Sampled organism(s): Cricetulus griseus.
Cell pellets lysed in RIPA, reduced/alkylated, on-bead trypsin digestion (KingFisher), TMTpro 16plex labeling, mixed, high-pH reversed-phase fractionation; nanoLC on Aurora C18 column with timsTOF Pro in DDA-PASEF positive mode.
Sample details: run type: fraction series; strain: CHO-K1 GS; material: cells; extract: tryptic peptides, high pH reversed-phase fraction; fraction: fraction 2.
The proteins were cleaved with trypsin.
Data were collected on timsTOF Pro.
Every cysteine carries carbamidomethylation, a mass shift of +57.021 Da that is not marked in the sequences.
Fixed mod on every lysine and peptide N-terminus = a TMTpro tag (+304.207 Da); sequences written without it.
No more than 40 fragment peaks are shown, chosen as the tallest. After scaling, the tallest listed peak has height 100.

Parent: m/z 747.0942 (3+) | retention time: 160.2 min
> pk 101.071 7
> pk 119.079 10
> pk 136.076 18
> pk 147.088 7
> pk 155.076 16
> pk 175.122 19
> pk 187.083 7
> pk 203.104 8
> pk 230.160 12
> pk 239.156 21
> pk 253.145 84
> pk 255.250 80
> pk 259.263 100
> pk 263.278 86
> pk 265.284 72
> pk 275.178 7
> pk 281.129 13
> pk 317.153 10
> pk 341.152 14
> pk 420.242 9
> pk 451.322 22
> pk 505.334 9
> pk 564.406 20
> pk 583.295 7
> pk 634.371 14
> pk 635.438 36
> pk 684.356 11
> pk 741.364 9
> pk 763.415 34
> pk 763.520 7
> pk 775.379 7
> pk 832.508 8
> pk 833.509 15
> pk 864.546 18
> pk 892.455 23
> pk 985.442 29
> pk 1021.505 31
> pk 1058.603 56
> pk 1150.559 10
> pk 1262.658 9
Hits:
1. SLEEEEQLLTQALK, very high
PTMs: only the fixed ones; Chemical formula: C86[13C]14H169N19[15N]4O33; Calculated monoisotopic mass: 2238.2604 Da; Share of listed intensity explained: 23%; Bond coverage: 10 of 13; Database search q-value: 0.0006; Neutral mass: 2238.261 Da
Peak assignments:
635.438 → y3
763.415 → b4
1021.505 → b6
892.455 → b5
451.322 → y1
564.406 → y2
864.546 → y5
634.371 → b3
1262.658 → b8
505.334 → b2
101.071 → imm. Q